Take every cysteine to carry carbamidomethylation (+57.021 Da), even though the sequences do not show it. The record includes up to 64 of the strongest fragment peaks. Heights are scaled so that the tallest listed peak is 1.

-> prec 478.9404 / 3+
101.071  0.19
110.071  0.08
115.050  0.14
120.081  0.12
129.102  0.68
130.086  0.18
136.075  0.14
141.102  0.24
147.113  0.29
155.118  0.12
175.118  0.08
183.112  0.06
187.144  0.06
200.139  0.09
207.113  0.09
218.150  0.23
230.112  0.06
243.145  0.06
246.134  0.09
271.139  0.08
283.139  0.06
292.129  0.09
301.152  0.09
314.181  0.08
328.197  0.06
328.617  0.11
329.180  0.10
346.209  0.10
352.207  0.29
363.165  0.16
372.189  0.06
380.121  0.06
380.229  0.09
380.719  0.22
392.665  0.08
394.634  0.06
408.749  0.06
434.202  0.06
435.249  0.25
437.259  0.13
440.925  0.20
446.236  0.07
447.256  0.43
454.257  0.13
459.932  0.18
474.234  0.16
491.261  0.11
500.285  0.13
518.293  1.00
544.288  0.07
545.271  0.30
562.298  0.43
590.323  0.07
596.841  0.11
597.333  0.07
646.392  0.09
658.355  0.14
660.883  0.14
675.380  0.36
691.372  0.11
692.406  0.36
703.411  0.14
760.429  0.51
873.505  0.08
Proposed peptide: KAYQALK(gg)ATQAK (confident)
Modifications: a diglycine remnant of ubiquitin on K7
Monoisotopic mass: 1433.7991 Da
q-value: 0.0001
From protein: Large ribosomal subunit protein uL30-like 1 (Rpl7l1, Q9D8M4)
Residues the ladder does not order: K1-A2, Y3-Q4
Annotation: 101.071 immonium Q | 129.102 y1-H2O | 130.086 y1-NH3 | 136.075 immonium Y | 147.113 y1 | 183.112 b2-NH3 | 200.139 b2 | 218.150 y2 | 230.112 internal TQ | 246.134 b4++ | 283.139 internal ATQ-H2O | 292.129 internal YQ | 301.152 internal ATQ | 314.181 internal K(gg)A | 328.197 y3-H2O | 329.180 y3-NH3 | 346.209 y3 | 363.165 internal AYQ | 372.189 internal ATQA | 380.719 y6++ | 434.202 internal AYQA | 437.259 y7++ | 447.256 y4 | 474.234 b4-NH3 | 491.261 b4 | 500.285 y5-H2O | 518.293 y5 | 544.288 b5-H2O | 545.271 b5-NH3 | 562.298 b5 | 658.355 b6-NH3 | 675.380 b6 | 760.429 y6

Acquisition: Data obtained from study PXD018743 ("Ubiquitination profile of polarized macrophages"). The sample under study is from Mus musculus. Sample conditions: material: macrophages; treatment: lipopolysaccharide; extract: K-ε-GG ubiquitin remnant peptide enrichment. For digestion, trypsin was used. Acquisition details: instrument Q Exactive, fragmentation HCD.